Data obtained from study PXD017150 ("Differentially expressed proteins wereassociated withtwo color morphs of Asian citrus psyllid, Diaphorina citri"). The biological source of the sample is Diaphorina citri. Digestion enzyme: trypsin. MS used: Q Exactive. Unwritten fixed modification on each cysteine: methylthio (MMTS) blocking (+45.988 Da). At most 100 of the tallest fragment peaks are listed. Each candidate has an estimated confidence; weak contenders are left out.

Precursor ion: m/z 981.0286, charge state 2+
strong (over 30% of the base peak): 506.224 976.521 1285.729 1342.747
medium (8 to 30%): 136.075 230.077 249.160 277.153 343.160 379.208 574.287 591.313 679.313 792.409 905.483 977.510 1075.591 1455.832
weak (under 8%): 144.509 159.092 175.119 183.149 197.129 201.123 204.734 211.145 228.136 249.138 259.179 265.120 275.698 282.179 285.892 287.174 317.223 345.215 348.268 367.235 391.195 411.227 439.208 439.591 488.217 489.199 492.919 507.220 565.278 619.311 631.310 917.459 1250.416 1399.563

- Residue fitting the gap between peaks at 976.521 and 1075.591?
  The spacing comes out at 99.070. That corresponds to valine (V), residue mass 99.068.

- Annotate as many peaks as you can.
  y1 = 175.119, y3 = 379.208, y5 = 565.278, y6 = 679.313, y7 = 792.409, y8 = 905.483, y9 = 976.521, y10 = 1075.591, y12 = 1285.729, y13 = 1342.747, y14 = 1455.832, b2 = 277.153, b3 = 391.195, b4 = 506.224, b5 = 619.311, b4-H2O = 488.217, b4-NH3 = 489.199, a2 = 249.160, a5 = 591.313, internal-PL-CO = 183.149, internal-PL = 211.145, internal-LN = 228.136, internal-ND = 230.077, internal-LND = 343.160, internal-GPLV = 367.235, imm. Y = 136.075

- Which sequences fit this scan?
  YLNDIGPLVAIINADGFR (confidence 0.99)